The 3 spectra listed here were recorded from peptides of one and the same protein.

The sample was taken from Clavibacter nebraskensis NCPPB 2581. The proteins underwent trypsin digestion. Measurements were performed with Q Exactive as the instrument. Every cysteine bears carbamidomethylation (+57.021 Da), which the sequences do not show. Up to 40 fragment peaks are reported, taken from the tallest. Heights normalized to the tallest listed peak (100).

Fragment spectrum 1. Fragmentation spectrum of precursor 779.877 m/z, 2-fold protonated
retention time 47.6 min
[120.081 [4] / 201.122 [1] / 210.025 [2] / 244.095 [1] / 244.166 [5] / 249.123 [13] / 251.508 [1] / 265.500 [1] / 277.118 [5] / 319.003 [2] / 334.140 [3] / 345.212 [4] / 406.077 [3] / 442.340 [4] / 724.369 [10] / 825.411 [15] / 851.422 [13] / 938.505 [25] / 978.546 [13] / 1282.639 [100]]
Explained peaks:
244.166,y2
345.212,y3
724.369,y6
825.411,y7
938.505,y8
1282.639,y12
277.118,b2
334.140,b3
249.123,a2
244.095,int. GEG
120.081,F immonium
Likeliest peptide: FEGEGTLTMTFTPK
Confidence in the match: firm
Could also be: none close

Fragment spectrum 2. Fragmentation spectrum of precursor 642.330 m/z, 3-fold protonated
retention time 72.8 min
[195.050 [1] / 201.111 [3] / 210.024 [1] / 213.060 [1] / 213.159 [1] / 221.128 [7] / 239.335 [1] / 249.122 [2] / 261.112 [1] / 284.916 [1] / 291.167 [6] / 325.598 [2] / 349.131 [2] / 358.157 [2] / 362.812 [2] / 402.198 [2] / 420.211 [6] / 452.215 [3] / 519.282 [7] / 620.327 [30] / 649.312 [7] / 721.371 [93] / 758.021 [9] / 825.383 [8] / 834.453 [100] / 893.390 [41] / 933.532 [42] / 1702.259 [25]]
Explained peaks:
291.167,y3
420.211,y4
519.282,y5
620.327,y6
721.371,y7
834.453,y8
933.532,y9
249.122,b2
649.312,b6
893.390,b8
402.198,y4-H2O
221.128,a2
213.159,int. VI
Likeliest peptide: TFADTLEDVVITTVESGK
Confidence in the match: firm
Could also be: none close

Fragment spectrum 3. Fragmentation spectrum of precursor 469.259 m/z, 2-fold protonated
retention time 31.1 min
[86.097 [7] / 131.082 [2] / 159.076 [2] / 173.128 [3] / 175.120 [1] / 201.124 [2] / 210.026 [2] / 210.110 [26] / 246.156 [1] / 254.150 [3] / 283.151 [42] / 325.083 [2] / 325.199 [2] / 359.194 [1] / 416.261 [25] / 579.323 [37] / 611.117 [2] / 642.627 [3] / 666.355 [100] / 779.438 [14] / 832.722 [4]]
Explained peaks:
175.120,y1
246.156,y2
416.261,y4
579.323,y5
666.355,y6
779.438,y7
159.076,b2
359.194,b4
254.150,b3-H2O
131.082,a2
173.128,int. SL-CO
201.124,int. SL
86.097,L/I immonium
Likeliest peptide: ASLSYGLAR
Confidence in the match: firm
Could also be: none close

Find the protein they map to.
Isocitrate dehydrogenase [NADP] (icdA, A0AAI8ZJD1).

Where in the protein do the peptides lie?
FEGEGTLTMTFTPK (146-159), ASLSYGLAR (194-202), TFADTLEDVVITTVESGK (353-370).

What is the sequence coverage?
They account for 41 of the protein's 404 residues (10%).